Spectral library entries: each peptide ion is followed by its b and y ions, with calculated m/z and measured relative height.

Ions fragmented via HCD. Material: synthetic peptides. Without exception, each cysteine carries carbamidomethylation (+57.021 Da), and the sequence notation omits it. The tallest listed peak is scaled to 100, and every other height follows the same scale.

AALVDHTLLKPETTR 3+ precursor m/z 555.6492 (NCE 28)
143.081  28 b2
175.119  5 y1
256.166  39 b3
276.167  1 y2
302.158  67 y5^2
354.687  1 b7^2
355.234  4 b4
366.206  12 y6^2
377.214  10 y3
411.229  1 b8^2
422.748  2 y7^2
467.771  1 b9^2
470.261  2 b5
479.290  3 y8^2
506.257  8 y4
529.814  12 y9^2
531.819  2 b10^2
598.343  35 y10^2
603.310  100 y5
607.320  3 b6
655.857  65 y11^2
705.391  77 y12^2
708.367  5 b7
731.405  13 y6
761.933  56 y13^2
797.452  10 y14^2
821.452  10 b8
844.489  8 y7
934.536  15 b9
957.573  5 y8
1058.620  5 y9
1062.631  3 b10
1310.706  1 y11

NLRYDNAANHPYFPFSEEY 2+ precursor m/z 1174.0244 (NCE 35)
182.081  10 y1
228.134  7 b2
311.124  7 y2
384.235  16 b3
440.166  2 y3
516.747  2 b9^2
527.198  2 y4
547.299  4 b4
585.276  36 b10^2
633.802  14 b11^2
662.326  59 b5
674.267  3 y5
715.334  21 b12^2
771.320  31 y6
776.369  12 b6
786.344  2 y13^2
788.868  9 b13^2
847.406  11 b7
918.443  27 b8
1032.486  100 b9
1169.545  53 b10
1178.504  3 y9
1266.597  2 b11
1429.661  6 b12
1576.729  3 b13

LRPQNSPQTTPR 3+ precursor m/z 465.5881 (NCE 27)
270.192  30 b2
272.172  13 y2
305.177  20 b5^2
348.693  67 b6^2
350.193  100 y6^2
393.709  12 y7^2
397.219  16 b7^2
474.267  70 y4
563.286  26 y10^2
602.326  37 y5
609.347  48 b5
696.379  53 b6
699.378  97 y6